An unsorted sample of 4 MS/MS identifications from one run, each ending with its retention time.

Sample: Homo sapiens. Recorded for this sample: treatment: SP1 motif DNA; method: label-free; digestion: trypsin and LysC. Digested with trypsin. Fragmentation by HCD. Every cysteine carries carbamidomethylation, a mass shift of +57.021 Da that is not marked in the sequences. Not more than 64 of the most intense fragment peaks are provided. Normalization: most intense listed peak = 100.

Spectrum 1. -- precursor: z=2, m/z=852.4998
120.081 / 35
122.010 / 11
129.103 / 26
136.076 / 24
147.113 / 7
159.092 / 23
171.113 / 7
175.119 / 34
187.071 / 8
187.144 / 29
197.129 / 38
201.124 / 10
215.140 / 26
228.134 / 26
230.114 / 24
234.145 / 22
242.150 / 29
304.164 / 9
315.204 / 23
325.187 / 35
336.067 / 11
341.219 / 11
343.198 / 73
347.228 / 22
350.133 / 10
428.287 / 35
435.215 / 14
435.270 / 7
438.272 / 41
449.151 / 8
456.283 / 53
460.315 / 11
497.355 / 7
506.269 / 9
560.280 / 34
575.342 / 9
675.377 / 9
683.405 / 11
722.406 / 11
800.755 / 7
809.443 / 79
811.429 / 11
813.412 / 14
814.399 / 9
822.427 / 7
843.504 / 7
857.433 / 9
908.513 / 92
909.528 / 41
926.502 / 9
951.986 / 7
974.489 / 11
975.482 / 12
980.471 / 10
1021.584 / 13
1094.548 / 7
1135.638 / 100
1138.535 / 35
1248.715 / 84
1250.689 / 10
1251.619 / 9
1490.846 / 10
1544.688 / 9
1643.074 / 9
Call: LTAGLINIVSFDLLSK
Confidence in the match: 0.99
Fragment assignments: imm(F) at 120.081; y1-H2O at 129.103; y1 at 147.113; int. GL at 171.113; a2 at 187.144; b2-H2O at 197.129; int. LS at 201.124; b2 at 215.140; int. IN at 228.134; int. TAG at 230.114; y2 at 234.145; int. AGL at 242.150; a4 at 315.204; b4-H2O at 325.187; int. LIN at 341.219; b4 at 343.198; y3 at 347.228; int. SFD at 350.133; a5 at 428.287; b5-H2O at 438.272; b5 at 456.283; y4 at 460.315; y5 at 575.342; b7 at 683.405; y6 at 722.406; y7 at 809.443; p-H2O++ at 843.504; y8 at 908.513; y9 at 1021.584; y10 at 1135.638; y11 at 1248.715
Recorded at 111.5 min

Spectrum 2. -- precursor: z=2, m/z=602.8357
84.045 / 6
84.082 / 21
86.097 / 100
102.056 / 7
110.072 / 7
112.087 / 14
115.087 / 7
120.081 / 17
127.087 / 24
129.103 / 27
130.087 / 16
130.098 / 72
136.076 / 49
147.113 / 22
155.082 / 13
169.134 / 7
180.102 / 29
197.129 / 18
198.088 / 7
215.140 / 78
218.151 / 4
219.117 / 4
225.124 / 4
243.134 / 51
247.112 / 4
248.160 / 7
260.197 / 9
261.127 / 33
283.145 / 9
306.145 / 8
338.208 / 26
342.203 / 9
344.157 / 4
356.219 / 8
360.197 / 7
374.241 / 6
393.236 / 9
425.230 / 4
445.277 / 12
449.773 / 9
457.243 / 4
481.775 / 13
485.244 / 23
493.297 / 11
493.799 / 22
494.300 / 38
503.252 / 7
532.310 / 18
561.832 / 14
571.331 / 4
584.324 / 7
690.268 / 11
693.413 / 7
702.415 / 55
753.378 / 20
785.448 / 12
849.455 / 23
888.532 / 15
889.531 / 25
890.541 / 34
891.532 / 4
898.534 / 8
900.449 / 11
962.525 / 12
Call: EILM[Oxidation]VASANIK
Confidence in the match: 0.99
Fragment assignments: imm(E-H2O) at 84.045; imm(K-NH3) at 84.082; imm(L/I) at 86.097; a1 at 102.056; y1-H2O at 129.103; y1-NH3 at 130.087; y1 at 147.113; a2 at 215.140; int. M[Oxidation]V-CO at 219.117; b2-H2O at 225.124; b2 at 243.134; int. M[Oxidation]V at 247.112; y2 at 260.197; int. LM[Oxidation] at 261.127; b3-H2O at 338.208; int. ASAN at 344.157; b3 at 356.219; int. LM[Oxidation]V at 360.197; y3 at 374.241; y8++ at 425.230; y4 at 445.277; y9-CH4SO++ at 449.773; y9++ at 481.775; b4-H2O at 485.244; b4 at 503.252; y5 at 532.310; y7 at 702.415; y8-CH4SO at 785.448; y8 at 849.455; y9-CH4SO at 898.534
Recorded at 59.5 min

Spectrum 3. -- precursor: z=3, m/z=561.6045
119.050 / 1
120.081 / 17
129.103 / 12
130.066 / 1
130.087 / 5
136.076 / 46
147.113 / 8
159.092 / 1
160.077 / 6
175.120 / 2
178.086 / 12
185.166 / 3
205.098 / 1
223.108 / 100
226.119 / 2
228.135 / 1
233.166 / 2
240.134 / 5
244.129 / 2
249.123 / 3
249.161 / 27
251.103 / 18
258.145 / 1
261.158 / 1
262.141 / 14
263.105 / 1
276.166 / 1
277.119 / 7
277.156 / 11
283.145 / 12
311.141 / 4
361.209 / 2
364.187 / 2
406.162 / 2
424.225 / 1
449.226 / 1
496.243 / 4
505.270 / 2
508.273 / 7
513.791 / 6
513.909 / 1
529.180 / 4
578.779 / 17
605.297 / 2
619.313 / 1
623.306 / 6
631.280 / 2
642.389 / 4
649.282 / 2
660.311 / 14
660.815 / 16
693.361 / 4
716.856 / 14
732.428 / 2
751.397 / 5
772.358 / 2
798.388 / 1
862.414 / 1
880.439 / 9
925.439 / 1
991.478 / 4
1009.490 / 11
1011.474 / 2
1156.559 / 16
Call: SYLYFEEKDFVDK
Confidence in the match: 0.99
Fragment assignments: imm(F) at 120.081; y1-H2O at 129.103; y1-NH3 at 130.087; imm(Y) at 136.076; y1 at 147.113; a2 at 223.108; int. EK-H2O at 240.134; y2-H2O at 244.129; int. FE-CO at 249.123; int. YL-CO at 249.161; b2 at 251.103; int. EK at 258.145; y2 at 262.141; int. DF at 263.105; int. FE at 277.119; int. YL at 277.156; int. YF-CO at 283.145; int. YF at 311.141; y3 at 361.209; b3 at 364.187; int. FEE at 406.162; int. LYF at 424.225; y8-H2O++ at 496.243; y4 at 508.273; y9++ at 578.779; y5-H2O at 605.297; y5 at 623.306; y10++ at 660.311; y10++ 13C at 660.815; y11++ at 716.856; y6 at 751.397; y12++ at 798.388; y7 at 880.439; y8-H2O at 991.478; y8 at 1009.490; y9 at 1156.559
Recorded at 77.0 min

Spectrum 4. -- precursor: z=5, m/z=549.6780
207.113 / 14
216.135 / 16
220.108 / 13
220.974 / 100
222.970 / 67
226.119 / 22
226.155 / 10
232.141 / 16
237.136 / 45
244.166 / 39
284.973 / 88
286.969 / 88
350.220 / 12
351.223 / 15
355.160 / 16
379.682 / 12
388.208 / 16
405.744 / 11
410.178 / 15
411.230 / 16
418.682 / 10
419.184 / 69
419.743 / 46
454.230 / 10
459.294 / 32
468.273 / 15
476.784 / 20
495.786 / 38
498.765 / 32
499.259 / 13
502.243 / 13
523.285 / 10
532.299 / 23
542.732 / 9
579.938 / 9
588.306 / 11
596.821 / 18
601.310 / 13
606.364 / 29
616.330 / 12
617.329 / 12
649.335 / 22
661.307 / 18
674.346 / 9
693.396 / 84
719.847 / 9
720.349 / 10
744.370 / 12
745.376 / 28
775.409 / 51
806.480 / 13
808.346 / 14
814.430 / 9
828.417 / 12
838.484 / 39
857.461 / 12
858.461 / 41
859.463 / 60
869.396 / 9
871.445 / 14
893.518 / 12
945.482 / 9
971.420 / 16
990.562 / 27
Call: KQKPQEVPQENGM[Oxidation]EDPSISFSKPK
Confidence in the match: 0.99
Fragment assignments: y2-H2O at 226.155; y2 at 244.166; int. PQE at 355.160; b7-NH3++ at 411.230; b7++ at 419.743; int. PQEV at 454.230; y4 at 459.294; b8++ at 468.273; y9++ at 495.786; b9++ at 532.299; b10-NH3++ at 588.306; b10++ at 596.821; y5 at 606.364; y6 at 693.396; y13++ at 719.847; y13++ 13C at 720.349; y7 at 806.480; b7 at 838.484; b15-NH3++ at 869.396; y8 at 893.518; y9 at 990.562
Recorded at 38.0 min